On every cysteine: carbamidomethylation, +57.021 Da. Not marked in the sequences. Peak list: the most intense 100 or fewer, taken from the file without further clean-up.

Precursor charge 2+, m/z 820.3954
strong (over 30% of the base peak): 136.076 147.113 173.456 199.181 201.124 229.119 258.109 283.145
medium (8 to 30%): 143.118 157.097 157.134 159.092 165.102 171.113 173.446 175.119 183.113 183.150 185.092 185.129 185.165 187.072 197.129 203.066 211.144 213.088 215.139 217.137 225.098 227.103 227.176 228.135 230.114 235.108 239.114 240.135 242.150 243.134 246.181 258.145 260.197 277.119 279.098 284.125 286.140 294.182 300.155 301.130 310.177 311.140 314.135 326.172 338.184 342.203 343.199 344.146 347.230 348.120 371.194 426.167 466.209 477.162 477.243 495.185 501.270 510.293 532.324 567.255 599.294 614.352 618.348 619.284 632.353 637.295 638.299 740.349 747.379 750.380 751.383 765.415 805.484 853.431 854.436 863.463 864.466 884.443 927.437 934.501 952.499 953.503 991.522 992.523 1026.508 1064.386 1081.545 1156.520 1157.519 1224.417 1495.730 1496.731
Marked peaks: 147.113 y1 +K | 294.182 y2 +F | 1156.520 y9 | 258.109 b3 +AGE | 371.194 b4 +L | 230.114 a3 | 343.199 a4 | 1157.519 y9 M+1
Potential peptides: {"AGELIDIENDFEFK": 0.90}
Modified residues: none; Elemental formula: C74H110N16O26; Theoretical neutral mass: 1638.7777 Da; Precursor mass error: -0.9 ppm; Bond coverage: 5 of 13; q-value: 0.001; Source protein: Cytidylyltransferase (spsF, D5RFG0); Location: 285-298; Observed mass: 1638.776 Da; Order taken from the database: A1-E3, D6-E12

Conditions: The analysed material came from Fusobacterium nucleatum subsp. nucleatum ATCC 23726. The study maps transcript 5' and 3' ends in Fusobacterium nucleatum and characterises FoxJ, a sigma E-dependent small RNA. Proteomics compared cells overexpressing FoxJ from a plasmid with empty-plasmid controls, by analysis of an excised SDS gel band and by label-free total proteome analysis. Digestion: trypsin. Precursors were fragmented using HCD; instrument: Orbitrap Fusion.